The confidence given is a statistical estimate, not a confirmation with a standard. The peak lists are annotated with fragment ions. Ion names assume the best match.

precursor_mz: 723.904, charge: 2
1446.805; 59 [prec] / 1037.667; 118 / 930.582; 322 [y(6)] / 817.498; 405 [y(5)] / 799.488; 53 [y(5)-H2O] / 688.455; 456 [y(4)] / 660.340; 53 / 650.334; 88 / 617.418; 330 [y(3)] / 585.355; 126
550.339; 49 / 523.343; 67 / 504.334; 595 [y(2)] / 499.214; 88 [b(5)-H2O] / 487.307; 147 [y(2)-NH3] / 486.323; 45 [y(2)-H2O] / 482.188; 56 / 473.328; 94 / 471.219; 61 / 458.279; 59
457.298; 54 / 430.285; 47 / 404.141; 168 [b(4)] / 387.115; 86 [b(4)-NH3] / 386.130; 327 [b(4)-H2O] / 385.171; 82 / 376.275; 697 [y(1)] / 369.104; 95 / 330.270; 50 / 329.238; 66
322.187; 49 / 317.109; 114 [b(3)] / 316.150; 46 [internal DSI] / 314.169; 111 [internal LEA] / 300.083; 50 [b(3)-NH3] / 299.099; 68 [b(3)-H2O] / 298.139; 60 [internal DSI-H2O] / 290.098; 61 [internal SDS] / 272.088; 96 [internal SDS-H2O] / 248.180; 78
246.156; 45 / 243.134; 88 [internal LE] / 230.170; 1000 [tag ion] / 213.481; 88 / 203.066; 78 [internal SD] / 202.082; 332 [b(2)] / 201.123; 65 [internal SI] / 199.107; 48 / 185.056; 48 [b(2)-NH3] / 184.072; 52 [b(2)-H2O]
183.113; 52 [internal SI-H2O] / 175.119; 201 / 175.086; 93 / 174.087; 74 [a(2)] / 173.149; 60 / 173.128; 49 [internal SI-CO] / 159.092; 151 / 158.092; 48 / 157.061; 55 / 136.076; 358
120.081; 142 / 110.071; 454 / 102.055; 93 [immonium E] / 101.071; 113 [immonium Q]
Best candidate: NSDSILEAIQK[TMT6plex]
Est. probability: 99%
Modified residues: a TMT 6/10/11-plex tag on K11 | Elemental formula: C59[13C]4H108N15[15N]O22 | Matched intensity: 68% | Source protein: NADH dehydrogenase [ubiquinone] flavoprotein 2, mitochondrial (NDUFV2, P19404) | Residues: 144-154 | Taxon: Homo sapiens | Precursor neutral mass: 1445.793 Da

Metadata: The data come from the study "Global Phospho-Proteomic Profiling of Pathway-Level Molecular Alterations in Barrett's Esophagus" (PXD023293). Sample origin: Homo sapiens. Sample conditions: material: esophageal biopsy; multiplexed: Barrett's esophagus, paired adjacent normal and non-Barrett's control biopsies. The sample was digested using trypsin. Acquired on Q Exactive HF-X. The software merged each recognised isotope cluster into one peak at charge 1.